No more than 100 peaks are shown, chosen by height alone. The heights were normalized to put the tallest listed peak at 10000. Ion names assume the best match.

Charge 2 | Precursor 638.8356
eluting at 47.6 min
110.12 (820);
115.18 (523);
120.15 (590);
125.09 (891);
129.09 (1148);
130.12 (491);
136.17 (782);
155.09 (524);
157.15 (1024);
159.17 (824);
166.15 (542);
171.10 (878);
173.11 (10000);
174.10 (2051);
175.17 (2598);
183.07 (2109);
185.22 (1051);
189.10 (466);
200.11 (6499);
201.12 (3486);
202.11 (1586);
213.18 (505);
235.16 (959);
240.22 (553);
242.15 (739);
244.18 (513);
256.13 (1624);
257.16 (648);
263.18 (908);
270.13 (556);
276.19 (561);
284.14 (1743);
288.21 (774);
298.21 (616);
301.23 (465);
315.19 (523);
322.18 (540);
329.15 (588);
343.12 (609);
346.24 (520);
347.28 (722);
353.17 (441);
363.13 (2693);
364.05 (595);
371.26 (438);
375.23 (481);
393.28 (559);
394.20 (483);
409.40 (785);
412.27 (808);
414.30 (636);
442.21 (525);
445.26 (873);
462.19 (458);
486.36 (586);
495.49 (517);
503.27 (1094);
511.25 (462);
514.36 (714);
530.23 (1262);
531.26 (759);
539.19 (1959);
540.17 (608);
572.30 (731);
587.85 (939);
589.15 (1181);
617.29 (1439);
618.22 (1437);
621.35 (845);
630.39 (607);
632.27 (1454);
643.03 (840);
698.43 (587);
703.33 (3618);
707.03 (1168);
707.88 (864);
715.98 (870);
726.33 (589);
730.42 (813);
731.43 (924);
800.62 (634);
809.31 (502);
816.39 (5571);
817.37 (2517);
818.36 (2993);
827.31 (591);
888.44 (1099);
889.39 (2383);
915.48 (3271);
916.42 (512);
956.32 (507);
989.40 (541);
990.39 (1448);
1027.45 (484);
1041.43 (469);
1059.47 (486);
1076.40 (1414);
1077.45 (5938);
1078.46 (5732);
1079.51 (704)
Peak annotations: {"175.17": "y1 +R", "322.18": "y2 +F", "393.28": "y3 +A", "530.23": "y4 +H", "617.29": "y5 +S", "730.42": "y6 +L", "817.37": "y7 +S", "888.44": "y8 +A", "989.40": "y9 +T", "1076.40": "y10 +S", "288.21": "b3 +TVS", "157.15": "y1-H2O", "375.23": "y3-H2O", "1059.47": "y10-NH3", "183.07": "b2-H2O", "270.13": "b3-H2O", "371.26": "b4-H2O", "442.21": "b5-H2O", "173.11": "a2", "110.12": "H immonium", "120.15": "F immonium"}
Assignment: TVSTASLSHAFR (99%)
Modified residues: none | Calculated mass: 1275.6571 Da | Matched intensity: 24% | Precursor neutral mass: 1275.657 Da | Residues whose order the peaks leave open: T1-V2

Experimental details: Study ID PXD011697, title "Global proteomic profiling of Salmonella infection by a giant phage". The sample originates from Salmonella phage SPN3US. The sample: material: cells; medium: M9CA medium with glucose. The sample was digested using trypsin. The instrument used was Orbitrap Fusion Lumos. Low-resolution MS/MS; allow 0.5 m/z on fragment masses.